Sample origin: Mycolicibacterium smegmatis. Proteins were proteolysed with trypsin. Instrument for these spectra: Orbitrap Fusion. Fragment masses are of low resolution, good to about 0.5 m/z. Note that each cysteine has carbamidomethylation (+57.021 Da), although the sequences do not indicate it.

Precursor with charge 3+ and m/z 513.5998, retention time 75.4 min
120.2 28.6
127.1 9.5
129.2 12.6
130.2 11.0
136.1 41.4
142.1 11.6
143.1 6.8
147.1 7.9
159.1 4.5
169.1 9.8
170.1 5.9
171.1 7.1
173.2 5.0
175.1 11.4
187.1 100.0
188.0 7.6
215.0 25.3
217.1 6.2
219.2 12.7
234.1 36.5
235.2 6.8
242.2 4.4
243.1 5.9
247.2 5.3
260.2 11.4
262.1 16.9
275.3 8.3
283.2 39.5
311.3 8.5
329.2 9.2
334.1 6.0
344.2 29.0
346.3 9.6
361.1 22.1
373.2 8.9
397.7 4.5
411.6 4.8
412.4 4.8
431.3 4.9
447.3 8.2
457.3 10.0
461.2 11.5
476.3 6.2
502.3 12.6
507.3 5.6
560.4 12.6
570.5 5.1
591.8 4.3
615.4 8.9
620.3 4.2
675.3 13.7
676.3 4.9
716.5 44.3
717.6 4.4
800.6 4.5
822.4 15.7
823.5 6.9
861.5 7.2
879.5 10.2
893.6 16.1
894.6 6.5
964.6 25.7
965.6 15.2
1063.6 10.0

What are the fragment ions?
y1 (147.1), y2 (275.3), y3 (346.3), y4 (461.2), y5 (560.4), y6 (675.3), y7 (822.4), y7^2+ (411.6), y8 (893.6), y8^2+ (447.3), y9 (964.6), y10 (1063.6), b2 (215.0), b4 (476.3), a2 (187.1), b3 or y3-NH3 (329.2), imm(F) (120.2), y6 isotope (676.3), y7 isotope (823.5), y8 isotope (894.6), y9 isotope (965.6)

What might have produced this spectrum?
DVNFVAAFDVDAKK
ID confidence: 0.99